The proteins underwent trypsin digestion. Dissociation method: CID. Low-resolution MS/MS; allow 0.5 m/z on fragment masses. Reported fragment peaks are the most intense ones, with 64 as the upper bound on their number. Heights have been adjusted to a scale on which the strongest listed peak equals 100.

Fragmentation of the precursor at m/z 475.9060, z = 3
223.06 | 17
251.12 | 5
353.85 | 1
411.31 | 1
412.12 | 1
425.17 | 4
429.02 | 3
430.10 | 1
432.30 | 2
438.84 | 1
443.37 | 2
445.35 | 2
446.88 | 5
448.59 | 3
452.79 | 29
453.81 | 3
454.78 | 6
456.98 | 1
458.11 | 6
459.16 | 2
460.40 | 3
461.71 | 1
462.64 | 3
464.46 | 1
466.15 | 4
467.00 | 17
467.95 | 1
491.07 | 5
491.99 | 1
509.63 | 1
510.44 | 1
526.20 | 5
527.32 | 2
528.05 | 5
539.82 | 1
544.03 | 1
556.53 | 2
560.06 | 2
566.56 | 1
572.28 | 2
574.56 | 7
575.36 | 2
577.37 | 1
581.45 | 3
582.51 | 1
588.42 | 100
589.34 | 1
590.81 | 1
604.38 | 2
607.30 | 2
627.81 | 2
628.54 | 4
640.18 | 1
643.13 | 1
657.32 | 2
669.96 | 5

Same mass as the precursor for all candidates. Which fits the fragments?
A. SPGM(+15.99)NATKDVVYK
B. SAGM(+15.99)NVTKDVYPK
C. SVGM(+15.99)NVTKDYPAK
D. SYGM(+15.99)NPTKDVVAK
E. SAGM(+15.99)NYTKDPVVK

Choice D, SYGM(+15.99)NPTKDVVAK. Match counts for b and y ions: 5 for A, 4 for B, 6 for C, 9 for D and 3 for E.

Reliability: 90%
Fragment matches: 588.42 (y11++), 669.96 (y12++), 251.12 (b2+), 223.06 (a2+)